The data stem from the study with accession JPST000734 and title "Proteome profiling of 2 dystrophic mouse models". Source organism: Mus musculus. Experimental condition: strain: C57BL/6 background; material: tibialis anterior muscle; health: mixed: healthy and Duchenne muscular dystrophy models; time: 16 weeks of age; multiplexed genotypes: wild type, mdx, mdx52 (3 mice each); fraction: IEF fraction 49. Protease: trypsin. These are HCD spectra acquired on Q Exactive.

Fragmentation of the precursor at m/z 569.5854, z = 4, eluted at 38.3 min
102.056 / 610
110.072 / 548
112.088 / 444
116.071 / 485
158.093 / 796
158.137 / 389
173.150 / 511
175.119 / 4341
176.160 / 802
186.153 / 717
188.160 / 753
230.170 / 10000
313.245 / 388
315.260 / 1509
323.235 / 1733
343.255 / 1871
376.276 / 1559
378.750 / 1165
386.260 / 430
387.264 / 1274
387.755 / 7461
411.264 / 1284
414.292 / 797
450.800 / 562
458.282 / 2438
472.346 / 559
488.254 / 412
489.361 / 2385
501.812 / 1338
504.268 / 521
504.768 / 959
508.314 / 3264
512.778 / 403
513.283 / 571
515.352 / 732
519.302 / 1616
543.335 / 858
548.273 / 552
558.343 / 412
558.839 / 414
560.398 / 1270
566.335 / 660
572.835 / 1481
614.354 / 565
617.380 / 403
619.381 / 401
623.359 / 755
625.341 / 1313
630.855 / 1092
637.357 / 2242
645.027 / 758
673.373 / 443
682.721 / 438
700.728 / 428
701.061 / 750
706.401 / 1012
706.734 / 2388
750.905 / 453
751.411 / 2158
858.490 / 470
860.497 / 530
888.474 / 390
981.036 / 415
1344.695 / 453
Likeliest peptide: (+229.16)-IAEK(+229.16)DEEIDQ(+0.98)LK(+229.16)R
How sure: 98%
Formula: C91[13C]12H174N21[15N]3O32
Error: +3.7 ppm
Bonds covered: 10 of 12
Matched peaks:
- imm. E, 102.056
- imm. R-NH3, 112.088
- y1-NH3, 158.093
- y1, 175.119
- intact tag, 230.170
- a1, 315.260
- y3++, 323.235
- b1, 343.255
- y4++, 387.755
- b2, 414.292
- b4++, 450.800
- y6++, 501.812
- b5++, 508.314
- y2-NH3, 515.352
- b3, 543.335
- int AEK(+229.16), 558.343
- y7++, 566.335
- b6++, 572.835
- y8++, 630.855
- b7++, 637.357
- y12+++, 645.027
- int AEK(+229.16)D, 673.373
- b9++, 751.411
- y10-NH3++, 858.490